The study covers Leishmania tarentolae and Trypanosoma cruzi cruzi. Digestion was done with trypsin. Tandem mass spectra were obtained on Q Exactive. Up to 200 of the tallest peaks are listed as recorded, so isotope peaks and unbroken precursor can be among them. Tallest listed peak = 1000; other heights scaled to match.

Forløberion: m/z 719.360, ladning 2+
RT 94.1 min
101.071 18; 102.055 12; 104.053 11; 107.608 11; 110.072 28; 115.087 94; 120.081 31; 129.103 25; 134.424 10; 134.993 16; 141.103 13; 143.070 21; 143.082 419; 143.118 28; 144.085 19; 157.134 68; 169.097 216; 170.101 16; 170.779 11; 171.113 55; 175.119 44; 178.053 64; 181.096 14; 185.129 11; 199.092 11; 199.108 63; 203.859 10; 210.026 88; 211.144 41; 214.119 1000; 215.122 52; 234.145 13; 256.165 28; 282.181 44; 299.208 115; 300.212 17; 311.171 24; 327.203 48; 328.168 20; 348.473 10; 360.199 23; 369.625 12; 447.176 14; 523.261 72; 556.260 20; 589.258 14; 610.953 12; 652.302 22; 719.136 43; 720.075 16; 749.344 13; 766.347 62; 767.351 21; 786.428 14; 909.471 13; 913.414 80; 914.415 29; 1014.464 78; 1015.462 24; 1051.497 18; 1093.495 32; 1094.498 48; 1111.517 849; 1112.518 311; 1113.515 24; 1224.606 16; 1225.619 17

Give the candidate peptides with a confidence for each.
AAALPTFNEYGQR
Est. probability: 99%

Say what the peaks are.
imm Q 101.071; imm E 102.055; a2 115.087; imm F 120.081; b2 143.082; b2 M+1 144.085; int. AL-CO 157.134; int. PT-CO 171.113; y1 175.119; int. PT-H2O 181.096; int. AL 185.129; int. PT 199.108; int. LP 211.144; b3 214.119; b3 M+1 215.122; int. AAL 256.165; int. ALP 282.181; a4 299.208; a4 M+1 300.212; b4 327.203; y3 360.199; y4 523.261; y9++ 556.260; int. PTFNE 589.258; y5 652.302; y6 766.347; y6 M+1 767.351; y7 913.414; y7 M+1 914.415; y8 1014.464; y8 M+1 1015.462; y9-NH3 1094.498; y9 1111.517; y9 M+1 1112.518; y9 M+2 1113.515; y10 1224.606; y10 M+1 1225.619

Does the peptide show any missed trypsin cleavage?
Count: 0.